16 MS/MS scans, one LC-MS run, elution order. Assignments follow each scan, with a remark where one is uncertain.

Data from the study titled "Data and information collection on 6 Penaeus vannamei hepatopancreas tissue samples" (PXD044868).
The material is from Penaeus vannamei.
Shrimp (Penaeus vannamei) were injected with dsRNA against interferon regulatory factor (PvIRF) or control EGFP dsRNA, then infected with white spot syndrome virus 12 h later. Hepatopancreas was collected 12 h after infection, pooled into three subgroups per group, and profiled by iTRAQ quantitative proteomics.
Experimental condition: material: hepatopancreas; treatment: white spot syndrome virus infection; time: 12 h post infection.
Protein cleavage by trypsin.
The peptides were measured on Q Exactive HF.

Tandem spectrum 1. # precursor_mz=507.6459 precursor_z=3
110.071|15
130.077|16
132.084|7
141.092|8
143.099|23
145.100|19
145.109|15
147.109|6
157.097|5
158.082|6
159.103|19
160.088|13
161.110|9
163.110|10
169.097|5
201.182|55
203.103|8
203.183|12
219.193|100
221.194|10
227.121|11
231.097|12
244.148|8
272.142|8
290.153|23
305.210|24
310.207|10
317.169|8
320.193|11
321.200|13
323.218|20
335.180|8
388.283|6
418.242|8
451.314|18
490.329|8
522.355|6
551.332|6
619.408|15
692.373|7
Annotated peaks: y1 +K[+304.2054] (451.314) | y2 +A (522.355) | y3 +P (619.408) | y3++ (310.207) | b2 +TE (231.097) | a2 (203.103) | whole tag (305.210)
Rank 1: TEAK[+304.2054]PAPAK[+304.2054]
P(correct): 0.50

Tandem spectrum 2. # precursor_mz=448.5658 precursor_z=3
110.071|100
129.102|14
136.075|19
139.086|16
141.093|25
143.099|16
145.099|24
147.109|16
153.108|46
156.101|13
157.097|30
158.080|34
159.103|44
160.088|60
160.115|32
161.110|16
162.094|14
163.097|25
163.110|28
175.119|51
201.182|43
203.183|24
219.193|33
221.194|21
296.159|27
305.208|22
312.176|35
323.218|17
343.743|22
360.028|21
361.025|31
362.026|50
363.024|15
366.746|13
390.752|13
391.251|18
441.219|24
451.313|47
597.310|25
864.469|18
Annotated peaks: y1 +R (175.119) | y2 +H (312.176) | y3 +E (441.219) | y5 +GV (597.310) | y8 +PGI (864.469) | immonium H (110.071)
Rank 1: DNLHPGIGVEHR
P(correct): 0.70

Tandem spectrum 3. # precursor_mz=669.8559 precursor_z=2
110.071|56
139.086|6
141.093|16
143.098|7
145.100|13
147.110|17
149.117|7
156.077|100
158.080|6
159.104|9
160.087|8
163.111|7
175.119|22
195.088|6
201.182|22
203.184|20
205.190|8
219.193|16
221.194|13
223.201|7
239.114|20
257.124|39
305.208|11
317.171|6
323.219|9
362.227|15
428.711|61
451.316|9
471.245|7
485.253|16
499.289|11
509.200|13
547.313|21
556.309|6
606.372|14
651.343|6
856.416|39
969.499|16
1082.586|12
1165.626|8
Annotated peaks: y1 +H (156.077) | y2 +T (257.124) | b1 +[+304.2054]-G (362.227) | b2 +H (499.289) | b3 +G (556.309) | b7 (856.416) | b7++ (428.711) | b8 +I (969.499) | b8++ (485.253) | b9 +L (1082.586) | y2-H2O (239.114) | b10-H2O (1165.626) | HG internal (195.088) | immonium H (110.071) | whole tag (305.208)
Rank 1: [+304.2054]-GHGGAGDILTH
P(correct): 0.99
Modified residues: an iTRAQ 8-plex tag on the N-terminus
Monoisotopic mass: 1337.6995 Da
Precursor mass error: -1.7 ppm
Share of listed intensity explained: 59%

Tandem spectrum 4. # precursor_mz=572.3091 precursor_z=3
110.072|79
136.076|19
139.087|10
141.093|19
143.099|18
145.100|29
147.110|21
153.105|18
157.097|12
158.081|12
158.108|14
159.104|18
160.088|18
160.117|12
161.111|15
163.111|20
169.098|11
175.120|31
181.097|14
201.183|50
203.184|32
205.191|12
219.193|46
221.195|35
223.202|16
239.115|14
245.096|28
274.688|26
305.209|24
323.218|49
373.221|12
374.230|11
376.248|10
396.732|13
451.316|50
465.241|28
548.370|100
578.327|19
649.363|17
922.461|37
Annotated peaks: y1 +K[+304.2054] (451.316) | y2 +P (548.370) | y2++ (274.688) | y4++ +PM[+15.9949] (396.732) | b1 +[+304.2054]-C[+57.0215] (465.241) | b2 +I (578.327) | b3 +A (649.363) | b6 +TGD (922.461) | whole tag (305.209)
Rank 1: [+304.2054]-C[+57.0215]IATGDPM[+15.9949]PK[+304.2054] as its M+1 isotope
P(correct): 0.80
Could also be: [+304.2054]-C[+57.0215]IATGDP[+15.9949]MPK[+304.2054] as its M+1 isotope 0.20
The peaks do not settle the modification site.
Taxon: Penaeus vannamei

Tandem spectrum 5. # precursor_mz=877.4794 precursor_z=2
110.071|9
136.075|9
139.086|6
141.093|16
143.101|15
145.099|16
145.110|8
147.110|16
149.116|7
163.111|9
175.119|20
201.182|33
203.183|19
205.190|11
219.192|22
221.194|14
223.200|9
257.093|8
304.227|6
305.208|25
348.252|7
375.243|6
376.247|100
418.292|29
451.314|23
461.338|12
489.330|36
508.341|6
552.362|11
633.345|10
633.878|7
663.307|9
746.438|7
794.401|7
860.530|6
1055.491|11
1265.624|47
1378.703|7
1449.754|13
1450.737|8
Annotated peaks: y1 +R (175.119) | y5 (663.307) | y9 (1055.491) | y11 +PL (1265.624) | y12 +I (1378.703) | b1 +[+304.2054]-A (376.247) | b2 +I (489.330) | a1 (348.252) | a2 (461.338) | immonium H (110.071)
Rank 1: [+304.2054]-AIPLPSAHPEFDR
P(correct): 0.75

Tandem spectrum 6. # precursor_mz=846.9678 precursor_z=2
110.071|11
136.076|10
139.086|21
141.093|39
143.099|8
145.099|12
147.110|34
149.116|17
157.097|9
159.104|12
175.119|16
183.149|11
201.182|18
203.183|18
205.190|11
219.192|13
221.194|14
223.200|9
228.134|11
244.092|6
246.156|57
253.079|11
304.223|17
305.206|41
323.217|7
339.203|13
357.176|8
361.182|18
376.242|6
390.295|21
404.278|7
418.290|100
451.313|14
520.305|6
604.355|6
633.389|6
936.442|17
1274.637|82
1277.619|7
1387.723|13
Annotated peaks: y1 +R (175.119) | y2 +A (246.156) | y3 +D (361.182) | y8 (936.442) | y11 +PIQ (1274.637) | PIQ internal (339.203) | immonium Y (136.076)
Rank 1: [+304.2054]-IPIQPISYDDAR as its M+1 isotope
P(correct): 0.85
Modified residues: an iTRAQ 8-plex tag on the N-terminus
Monoisotopic mass: 1690.9197 Da
Share of listed intensity explained: 28%
Taxon: Penaeus vannamei

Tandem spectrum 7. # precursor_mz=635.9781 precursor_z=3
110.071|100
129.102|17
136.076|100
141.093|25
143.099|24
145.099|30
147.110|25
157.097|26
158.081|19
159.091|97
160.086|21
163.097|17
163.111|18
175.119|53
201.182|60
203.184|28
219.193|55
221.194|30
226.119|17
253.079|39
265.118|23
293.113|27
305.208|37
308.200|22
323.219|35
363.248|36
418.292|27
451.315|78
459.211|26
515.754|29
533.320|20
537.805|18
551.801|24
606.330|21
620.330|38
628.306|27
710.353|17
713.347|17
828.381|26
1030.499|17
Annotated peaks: b2 +[+304.2054]-WE (620.330) | b4++ +HC[+57.0215] (459.211) | b5 +L (1030.499) | b5++ (515.754) | b7++ +PQ (628.306) | immonium H (110.071) | immonium Y (136.076) | immonium W (159.091) | whole tag (305.208)
Rank 1: [+304.2054]-WEHC[+57.0215]LPQANYNLG
P(correct): 0.55

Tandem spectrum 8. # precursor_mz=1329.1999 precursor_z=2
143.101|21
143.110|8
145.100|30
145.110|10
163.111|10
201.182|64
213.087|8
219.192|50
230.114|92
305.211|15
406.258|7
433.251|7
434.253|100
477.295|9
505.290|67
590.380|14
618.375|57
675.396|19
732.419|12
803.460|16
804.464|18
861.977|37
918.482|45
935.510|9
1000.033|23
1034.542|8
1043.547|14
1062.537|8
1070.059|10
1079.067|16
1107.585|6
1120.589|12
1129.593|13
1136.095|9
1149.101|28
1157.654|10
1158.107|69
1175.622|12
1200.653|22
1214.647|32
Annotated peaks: y2 +PN (230.114) | b1 +[+304.2054]-E (434.253) | b2 +A (505.290) | b3 +L (618.375) | b4 +G (675.396) | b5 +G (732.419) | b6 +A (803.460) | b7 +D (918.482) | b9 +SG (1062.537) | b10 +L (1175.622) | b11++ +K[+304.2054] (804.464) | b12++ +D (861.977) | b13++ +F (935.510) | b14++ +E (1000.033) | b15++ +S (1043.547) | b16++ +A (1079.067) | b17++ +T (1129.593) | b18++ +G (1158.107) | b19++ +I (1214.647) | y2-NH3 (213.087) | b15-H2O++ (1034.542) | b16-H2O++ (1070.059) | b17-H2O++ (1120.589) | b18-H2O++ (1149.101) | a1 (406.258) | a2 (477.295) | a3 (590.380) | whole tag (305.211)
Rank 1: [+304.2054]-EALGGADSGLK[+304.2054]DFESATGIPN
P(correct): 0.99
Modified residues: an iTRAQ 8-plex tag on the N-terminus and an iTRAQ 8-plex tag on K11
Monoisotopic mass: 2656.3805 Da
Precursor mass error: +1.8 ppm
Share of listed intensity explained: 76%

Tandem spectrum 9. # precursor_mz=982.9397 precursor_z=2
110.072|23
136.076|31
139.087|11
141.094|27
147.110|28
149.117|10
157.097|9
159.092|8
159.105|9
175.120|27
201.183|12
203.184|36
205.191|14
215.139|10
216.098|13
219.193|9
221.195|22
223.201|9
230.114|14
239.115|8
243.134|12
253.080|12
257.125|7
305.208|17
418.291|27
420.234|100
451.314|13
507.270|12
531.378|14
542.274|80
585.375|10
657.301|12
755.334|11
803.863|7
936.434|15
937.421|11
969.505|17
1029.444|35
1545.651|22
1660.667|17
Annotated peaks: y1 +R (175.120) | y4 +GYF (542.274) | y5 +D (657.301) | y8 +WGE (1029.444) | y13 (1545.651) | b1 +[+304.2054]-N[+0.9840] (420.234) | b2 +S (507.270) | b6 (936.434) | immonium Y (136.076) | immonium W (159.092)
Rank 1: [+304.2054]-N[+0.9840]SWGADWGEDGYFR
P(correct): 0.80

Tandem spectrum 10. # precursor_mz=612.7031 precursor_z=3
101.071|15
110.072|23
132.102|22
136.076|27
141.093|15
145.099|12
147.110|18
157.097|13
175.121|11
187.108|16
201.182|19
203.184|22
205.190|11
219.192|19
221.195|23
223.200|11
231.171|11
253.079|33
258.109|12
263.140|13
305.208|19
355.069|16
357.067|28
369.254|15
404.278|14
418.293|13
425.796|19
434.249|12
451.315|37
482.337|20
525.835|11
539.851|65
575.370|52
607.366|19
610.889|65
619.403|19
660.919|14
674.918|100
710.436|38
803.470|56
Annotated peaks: y1 +L (132.102) | y2 +V (231.171) | b1++ +[+304.2054]-K[+304.2054] (369.254) | b2++ +L (425.796) | b3++ +L (482.337) | b4++ +D (539.851) | b5++ +A (575.370) | b6++ +A (610.889) | b7++ +Q (674.918) | b8++ +A (710.436) | b10++ +AD (803.470) | immonium Q (101.071) | whole tag (305.208)
Rank 1: [+304.2054]-K[+304.2054]LLDAAQAADVL
P(correct): 0.99
Modified residues: an iTRAQ 8-plex tag on the N-terminus and an iTRAQ 8-plex tag on K1
Monoisotopic mass: 1835.0978 Da
Precursor mass error: -5.6 ppm
Share of listed intensity explained: 51%
Taxon: Penaeus vannamei

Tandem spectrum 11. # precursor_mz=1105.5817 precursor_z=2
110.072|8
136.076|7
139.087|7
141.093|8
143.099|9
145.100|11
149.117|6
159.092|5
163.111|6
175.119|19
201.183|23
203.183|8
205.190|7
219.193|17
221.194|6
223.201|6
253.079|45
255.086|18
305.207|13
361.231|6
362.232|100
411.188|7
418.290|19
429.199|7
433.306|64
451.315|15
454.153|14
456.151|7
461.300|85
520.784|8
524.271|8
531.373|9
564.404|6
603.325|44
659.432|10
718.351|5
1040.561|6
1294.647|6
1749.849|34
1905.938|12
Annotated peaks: y1 +R (175.119) | y4 +LWE (603.325) | y5 +D (718.351) | y10 (1294.647) | y14 (1749.849) | b1 +[+304.2054]-G (362.232) | b2 +V (461.300) | a2 (433.306) | immonium W (159.092)
Rank 1: [+304.2054]-GVPTQETFQTVDLWER
P(correct): 0.70

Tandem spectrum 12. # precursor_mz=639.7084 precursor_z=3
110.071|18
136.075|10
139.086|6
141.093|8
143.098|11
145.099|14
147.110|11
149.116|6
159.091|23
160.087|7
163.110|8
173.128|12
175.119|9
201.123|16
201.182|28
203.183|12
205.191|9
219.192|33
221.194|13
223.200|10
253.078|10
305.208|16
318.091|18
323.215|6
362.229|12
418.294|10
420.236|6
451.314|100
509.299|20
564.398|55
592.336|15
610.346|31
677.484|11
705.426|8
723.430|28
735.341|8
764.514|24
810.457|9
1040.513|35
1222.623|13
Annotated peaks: y1 +K[+304.2054] (451.314) | y2 +L (564.398) | y3 +I (677.484) | y4 +S (764.514) | b9-H2O (1222.623) | whole tag (305.208)
Rank 1: [+304.2054]-TQ[+0.9840]GSIVN[+0.9840]FSILK[+304.2054]
P(correct): 0.60
Could also be: [+304.2054]-TQGSIVN[+0.9840]FSILK[+304.2054] as its M+1 isotope 0.05
Either deamidation, or the instrument picked a heavier isotope.

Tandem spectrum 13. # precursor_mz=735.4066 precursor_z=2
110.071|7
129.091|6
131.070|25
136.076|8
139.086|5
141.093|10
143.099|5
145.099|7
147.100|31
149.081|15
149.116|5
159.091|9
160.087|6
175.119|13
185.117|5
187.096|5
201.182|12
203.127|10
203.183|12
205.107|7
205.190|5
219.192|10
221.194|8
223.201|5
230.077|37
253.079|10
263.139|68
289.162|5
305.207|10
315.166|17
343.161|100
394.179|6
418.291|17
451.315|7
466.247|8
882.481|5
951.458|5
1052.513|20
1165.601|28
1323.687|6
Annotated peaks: y1 +R (175.119) | y3 +GG (289.162) | y8 (951.458) | y9 +T (1052.513) | b1 +[+304.2054]-L (418.291) | b5 (882.481) | immonium W (159.091)
Rank 1: [+304.2054]-LTTDFWIGGR
P(correct): 0.80

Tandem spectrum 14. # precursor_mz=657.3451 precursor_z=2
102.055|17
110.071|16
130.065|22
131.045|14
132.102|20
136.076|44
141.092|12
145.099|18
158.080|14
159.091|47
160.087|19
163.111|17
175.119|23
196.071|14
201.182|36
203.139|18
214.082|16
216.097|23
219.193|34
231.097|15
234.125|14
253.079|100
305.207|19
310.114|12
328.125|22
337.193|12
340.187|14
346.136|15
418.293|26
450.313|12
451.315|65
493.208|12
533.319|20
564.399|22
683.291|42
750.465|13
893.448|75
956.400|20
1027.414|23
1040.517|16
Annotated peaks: y1 +L (132.102) | y2 +A (203.139) | b1 +[+304.2054]-L (418.293) | b2 +D (533.319) | b6 (893.448) | b7 +F (1040.517)
Rank 1: [+304.2054]-LDSASDFAAL
P(correct): 0.99
Modified residues: an iTRAQ 8-plex tag on the N-terminus
Monoisotopic mass: 1312.6818 Da
Precursor mass error: -4.6 ppm
Share of listed intensity explained: 18%
Taxon: Penaeus vannamei

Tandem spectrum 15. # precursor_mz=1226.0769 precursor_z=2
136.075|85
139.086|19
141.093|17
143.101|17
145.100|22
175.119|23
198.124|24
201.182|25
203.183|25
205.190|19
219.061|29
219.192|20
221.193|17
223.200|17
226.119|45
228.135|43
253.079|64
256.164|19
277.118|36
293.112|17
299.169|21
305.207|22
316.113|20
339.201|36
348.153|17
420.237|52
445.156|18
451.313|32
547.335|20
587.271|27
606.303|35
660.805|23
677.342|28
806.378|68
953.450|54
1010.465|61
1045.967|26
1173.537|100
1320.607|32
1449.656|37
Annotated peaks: b1 +[+304.2054]-D (420.237) | b3 +GE (606.303) | b4 +A (677.342) | b5 +E (806.378) | b6 +F (953.450) | b7 +G (1010.465) | b8 +Y (1173.537) | b9 +F (1320.607) | b10 +E (1449.656) | NL internal (228.135) | LAA internal (256.164) | EF internal (277.118) | NLA internal (299.169) | AED internal (316.113) | AEF internal (348.153) | EAED internal (445.156) | immonium Y (136.075)
Rank 1: [+304.2054]-DGEAEFGYFEAEDVNLAALS
P(correct): 0.90
Modified residues: an iTRAQ 8-plex tag on the N-terminus
Monoisotopic mass: 2450.1432 Da
Precursor mass error: -1.6 ppm
Share of listed intensity explained: 55%
Taxon: Penaeus vannamei

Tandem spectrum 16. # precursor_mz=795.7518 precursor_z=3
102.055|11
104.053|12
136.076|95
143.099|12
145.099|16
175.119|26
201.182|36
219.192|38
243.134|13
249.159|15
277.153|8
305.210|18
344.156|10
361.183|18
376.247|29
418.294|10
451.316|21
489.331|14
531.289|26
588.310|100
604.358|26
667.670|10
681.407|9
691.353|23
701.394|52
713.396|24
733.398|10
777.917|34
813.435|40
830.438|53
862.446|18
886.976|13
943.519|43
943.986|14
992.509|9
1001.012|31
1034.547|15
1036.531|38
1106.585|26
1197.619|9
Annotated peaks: y1 +K[+304.2054] (451.316) | y3 +TE (681.407) | b1 +[+304.2054]-I (418.294) | b6 (1034.547) | b7 +Y (1197.619) | immonium E (102.055) | immonium M (104.053) | immonium Y (136.076) | whole tag (305.210)
Rank 1: [+304.2054]-ILC[+57.0215]LDDYFMVETEK[+304.2054] as its M+1 isotope
P(correct): 0.40
Could also be: [+304.2054]-PTTSHANANSRARTALAGPTS 0.20
Different peptides fit this precursor.